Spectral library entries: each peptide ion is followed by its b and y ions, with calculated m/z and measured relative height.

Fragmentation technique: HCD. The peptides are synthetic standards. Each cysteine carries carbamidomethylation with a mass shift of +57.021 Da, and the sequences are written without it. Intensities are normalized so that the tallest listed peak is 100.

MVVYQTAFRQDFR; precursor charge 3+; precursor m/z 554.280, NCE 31
m/z 175.119 intensidad 3 <y1>
m/z 231.116 intensidad 24 <b2>
m/z 322.187 intensidad 61 <y2>
m/z 330.185 intensidad 3 <b3>
m/z 434.725 intensidad 1 <y6++>
m/z 437.214 intensidad 1 <y3>
m/z 470.243 intensidad 1 <y7++>
m/z 520.767 intensidad 5 <y8++>
m/z 565.273 intensidad 1 <y4>
m/z 584.797 intensidad 11 <y9++>
m/z 666.328 intensidad 41 <y10++>
m/z 715.862 intensidad 100 <y11++>
m/z 721.374 intensidad 1 <y5>
m/z 765.397 intensidad 24 <y12++>
m/z 939.480 intensidad 1 <y7>

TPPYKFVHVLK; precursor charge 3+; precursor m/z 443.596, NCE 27
m/z 147.113 intensidad 8 <y1>
m/z 199.108 intensidad 19 <b2>
m/z 248.666 intensidad 3 <y4++>
m/z 260.197 intensidad 8 <y2>
m/z 296.160 intensidad 1 <b3>
m/z 298.200 intensidad 1 <y5++>
m/z 359.265 intensidad 4 <y3>
m/z 367.697 intensidad 1 <b6++>
m/z 371.734 intensidad 1 <y6++>
m/z 417.231 intensidad 1 <b7++>
m/z 435.782 intensidad 4 <y7++>
m/z 459.224 intensidad 1 <b4>
m/z 485.761 intensidad 1 <b8++>
m/z 496.324 intensidad 8 <y4>
m/z 517.313 intensidad 9 <y8++>
m/z 535.295 intensidad 1 <b9++>
m/z 565.840 intensidad 100 <y9++>
m/z 591.837 intensidad 1 <b10++>
m/z 595.393 intensidad 5 <y5>
m/z 614.366 intensidad 17 <y10++>
m/z 734.387 intensidad 1 <b6>
m/z 742.461 intensidad 11 <y6>
m/z 833.456 intensidad 1 <b7>
m/z 870.556 intensidad 11 <y7>
m/z 970.515 intensidad 1 <b8>
m/z 1033.619 intensidad 4 <y8>
m/z 1130.672 intensidad 1 <y9>

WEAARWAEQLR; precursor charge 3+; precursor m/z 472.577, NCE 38
m/z 175.119 intensidad 45 <y1>
m/z 288.203 intensidad 8 <y2>
m/z 316.129 intensidad 2 <b2>
m/z 387.166 intensidad 1 <b3>
m/z 416.262 intensidad 20 <y3>
m/z 479.764 intensidad 6 <y7++>
m/z 515.283 intensidad 19 <y8++>
m/z 545.304 intensidad 17 <y4>
m/z 550.802 intensidad 74 <y9++>
m/z 614.305 intensidad 5 <b5>
m/z 615.323 intensidad 100 <y10++>
m/z 616.341 intensidad 44 <y5>
m/z 802.421 intensidad 43 <y6>

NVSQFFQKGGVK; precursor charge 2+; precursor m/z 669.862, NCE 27
m/z 147.113 intensidad 14 <y1>
m/z 214.119 intensidad 58 <b2>
m/z 246.181 intensidad 3 <y2>
m/z 301.151 intensidad 10 <b3>
m/z 303.203 intensidad 4 <y3>
m/z 360.224 intensidad 16 <y4>
m/z 429.209 intensidad 4 <b4>
m/z 455.761 intensidad 3 <y8++>
m/z 488.319 intensidad 14 <y5>
m/z 519.790 intensidad 7 <y9++>
m/z 563.306 intensidad 100 <y10++>
m/z 576.278 intensidad 8 <b5>
m/z 612.840 intensidad 17 <y11++>
m/z 616.378 intensidad 11 <y6>
m/z 723.346 intensidad 2 <b6>
m/z 763.446 intensidad 32 <y7>
m/z 851.405 intensidad 3 <b7>
m/z 910.515 intensidad 48 <y8>
m/z 979.500 intensidad 7 <b8>
m/z 1036.521 intensidad 2 <b9>
m/z 1038.573 intensidad 21 <y9>
m/z 1093.542 intensidad 5 <b10>
m/z 1125.605 intensidad 96 <y10>
m/z 1192.611 intensidad 8 <b11>

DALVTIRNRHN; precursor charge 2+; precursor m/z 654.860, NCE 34
m/z 133.061 intensidad 11 <y1>
m/z 187.071 intensidad 28 <b2>
m/z 270.120 intensidad 21 <y2>
m/z 300.155 intensidad 53 <b3>
m/z 348.686 intensidad 1 <y5++>
m/z 399.224 intensidad 9 <b4>
m/z 405.228 intensidad 3 <y6++>
m/z 426.221 intensidad 3 <y3>
m/z 455.752 intensidad 3 <y7++>
m/z 500.271 intensidad 5 <b5>
m/z 505.286 intensidad 4 <y8++>
m/z 520.304 intensidad 55 <b9++>
m/z 561.828 intensidad 4 <y9++>
m/z 588.833 intensidad 100 <b10++>
m/z 597.347 intensidad 79 <y10++>
m/z 696.365 intensidad 1 <y5>
m/z 769.457 intensidad 3 <b7>
m/z 883.500 intensidad 2 <b8>
m/z 910.497 intensidad 2 <y7>
m/z 1009.565 intensidad 1 <y8>
m/z 1039.601 intensidad 7 <b9>

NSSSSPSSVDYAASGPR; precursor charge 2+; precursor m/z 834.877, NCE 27
m/z 202.082 intensidad 23 <b2>
m/z 272.172 intensidad 2 <y2>
m/z 289.114 intensidad 6 <b3>
m/z 329.193 intensidad 4 <y3>
m/z 376.146 intensidad 2 <b4>
m/z 416.225 intensidad 6 <y4>
m/z 463.178 intensidad 5 <b5>
m/z 487.262 intensidad 8 <y5>
m/z 558.299 intensidad 7 <y6>
m/z 603.791 intensidad 30 <y12++>
m/z 647.307 intensidad 12 <y13++>
m/z 690.823 intensidad 2 <y14++>
m/z 721.363 intensidad 10 <y7>
m/z 734.339 intensidad 4 <y15++>
m/z 777.855 intensidad 2 <y16++>
m/z 836.390 intensidad 23 <y8>
m/z 935.458 intensidad 9 <y9>
m/z 1022.490 intensidad 9 <y10>
m/z 1109.522 intensidad 10 <y11>
m/z 1206.575 intensidad 100 <y12>
m/z 1293.607 intensidad 19 <y13>
m/z 1380.639 intensidad 16 <y14>
m/z 1467.671 intensidad 6 <y15>

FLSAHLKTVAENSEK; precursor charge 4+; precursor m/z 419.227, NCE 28
m/z 147.113 intensidad 80 <y1>
m/z 261.160 intensidad 33 <b2>
m/z 276.155 intensidad 5 <y2>
m/z 363.187 intensidad 49 <y3>
m/z 419.226 intensidad 100 <y11+++>
m/z 442.905 intensidad 5 <y12+++>
m/z 471.916 intensidad 43 <y13+++>
m/z 477.230 intensidad 46 <y4>
m/z 499.295 intensidad 75 <b9++>
m/z 509.611 intensidad 25 <y14+++>
m/z 534.814 intensidad 45 <b10++>
m/z 556.288 intensidad 6 <b5>
m/z 606.273 intensidad 40 <y5>
m/z 628.336 intensidad 15 <y11++>
m/z 677.310 intensidad 55 <y6>
m/z 707.370 intensidad 28 <y13++>
m/z 877.426 intensidad 14 <y8>

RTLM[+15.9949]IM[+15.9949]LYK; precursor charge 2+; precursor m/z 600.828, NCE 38
m/z 147.113 intensidad 100 <y1>
m/z 259.641 intensidad 41 <b4++>
m/z 310.176 intensidad 85 <y2>
m/z 316.183 intensidad 17 <b5++>
m/z 371.240 intensidad 35 <b3>
m/z 389.701 intensidad 17 <b6++>
m/z 423.260 intensidad 13 <y3>
m/z 518.276 intensidad 86 <b4>
m/z 570.296 intensidad 4 <y4>
m/z 631.360 intensidad 94 <b5>
m/z 778.395 intensidad 45 <b6>
m/z 891.479 intensidad 22 <b7>

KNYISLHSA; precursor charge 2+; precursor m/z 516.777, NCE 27
m/z 177.087 intensidad 36 <y2>
m/z 243.145 intensidad 19 <b2>
m/z 314.146 intensidad 58 <y3>
m/z 406.208 intensidad 12 <b3>
m/z 427.230 intensidad 11 <y4>
m/z 428.737 intensidad 100 <b7++>
m/z 472.253 intensidad 68 <b8++>
m/z 514.262 intensidad 53 <y5>
m/z 519.293 intensidad 11 <b4>
m/z 606.325 intensidad 9 <b5>
m/z 627.346 intensidad 34 <y6>
m/z 719.409 intensidad 79 <b6>
m/z 790.409 intensidad 62 <y7>
m/z 856.468 intensidad 27 <b7>
m/z 904.452 intensidad 95 <y8>

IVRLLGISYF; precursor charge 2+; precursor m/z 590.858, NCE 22
m/z 166.086 intensidad 76 <y1>
m/z 213.160 intensidad 8 <b2>
m/z 326.729 intensidad 1 <b6++>
m/z 329.150 intensidad 80 <y2>
m/z 369.261 intensidad 10 <b3>
m/z 383.271 intensidad 3 <b7++>
m/z 416.182 intensidad 53 <y3>
m/z 426.787 intensidad 19 <b8++>
m/z 482.345 intensidad 5 <b4>
m/z 508.319 intensidad 22 <b9++>
m/z 529.266 intensidad 4 <y4>
m/z 586.287 intensidad 11 <y5>
m/z 595.429 intensidad 32 <b5>
m/z 652.450 intensidad 8 <b6>
m/z 699.371 intensidad 3 <y6>
m/z 765.535 intensidad 100 <b7>
m/z 812.455 intensidad 3 <y7>
m/z 852.567 intensidad 81 <b8>
m/z 968.556 intensidad 11 <y8>
m/z 1015.630 intensidad 55 <b9>
m/z 1067.625 intensidad 1 <y9>

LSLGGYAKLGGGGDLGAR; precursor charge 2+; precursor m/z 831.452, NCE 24
m/z 175.119 intensidad 10 <y1>
m/z 201.123 intensidad 7 <b2>
m/z 303.178 intensidad 7 <y3>
m/z 416.262 intensidad 84 <y4>
m/z 536.299 intensidad 6 <y12++>
m/z 591.314 intensidad 8 <b6>
m/z 617.831 intensidad 9 <y13++>
m/z 645.331 intensidad 11 <y7>
m/z 646.341 intensidad 15 <y14++>
m/z 662.351 intensidad 14 <b7>
m/z 674.852 intensidad 40 <y15++>
m/z 702.353 intensidad 20 <y8>
m/z 731.394 intensidad 63 <y16++>
m/z 759.374 intensidad 100 <y9>
m/z 774.910 intensidad 31 <y17++>
m/z 790.446 intensidad 28 <b8>
m/z 872.458 intensidad 88 <y10>
m/z 903.530 intensidad 53 <b9>
m/z 960.551 intensidad 13 <b10>
m/z 1000.553 intensidad 46 <y11>
m/z 1071.591 intensidad 37 <y12>
m/z 1074.594 intensidad 2 <b12>
m/z 1234.654 intensidad 8 <y13>
m/z 1246.643 intensidad 55 <b14>
m/z 1291.675 intensidad 6 <y14>
m/z 1348.697 intensidad 14 <y15>
m/z 1359.727 intensidad 3 <b15>
m/z 1487.785 intensidad 3 <b17>

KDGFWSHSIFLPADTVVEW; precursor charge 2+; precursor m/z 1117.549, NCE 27
m/z 205.097 intensidad 10 <y1>
m/z 244.129 intensidad 2 <b2>
m/z 334.140 intensidad 11 <y2>
m/z 433.208 intensidad 9 <y3>
m/z 532.277 intensidad 3 <y4>
m/z 603.291 intensidad 2 <b10++>
m/z 633.324 intensidad 4 <y5>
m/z 634.298 intensidad 5 <b5>
m/z 659.833 intensidad 6 <b11++>
m/z 708.359 intensidad 4 <b12++>
m/z 721.330 intensidad 4 <b6>
m/z 743.878 intensidad 7 <b13++>
m/z 801.391 intensidad 20 <b14++>
m/z 851.915 intensidad 64 <b15++>
m/z 858.389 intensidad 10 <b7>
m/z 901.449 intensidad 100 <b16++>
m/z 916.441 intensidad 59 <y8>
m/z 945.421 intensidad 6 <b8>
m/z 950.983 intensidad 99 <b17++>
m/z 1015.505 intensidad 94 <b18++>
m/z 1029.525 intensidad 10 <y9>
m/z 1058.505 intensidad 18 <b9>
m/z 1176.594 intensidad 2 <y10>
m/z 1205.574 intensidad 21 <b10>
m/z 1318.658 intensidad 63 <b11>

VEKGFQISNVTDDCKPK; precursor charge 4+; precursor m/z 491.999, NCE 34
m/z 147.113 intensidad 35 <y1>
m/z 229.118 intensidad 18 <b2>
m/z 244.166 intensidad 48 <y2>
m/z 266.649 intensidad 10 <y4++>
m/z 324.163 intensidad 10 <y5++>
m/z 345.184 intensidad 11 <b6++>
m/z 372.261 intensidad 13 <y3>
m/z 381.676 intensidad 8 <y6++>
m/z 426.212 intensidad 13 <y11+++>
m/z 432.200 intensidad 23 <y7++>
m/z 481.734 intensidad 15 <y8++>
m/z 532.291 intensidad 62 <y4>
m/z 538.756 intensidad 9 <y9++>
m/z 561.303 intensidad 20 <b5>
m/z 582.272 intensidad 35 <y10++>
m/z 638.814 intensidad 12 <y11++>
m/z 647.318 intensidad 36 <y5>
m/z 689.362 intensidad 39 <b6>
m/z 762.345 intensidad 72 <y6>
m/z 863.393 intensidad 100 <y7>
m/z 962.461 intensidad 10 <y8>
m/z 1003.521 intensidad 9 <b9>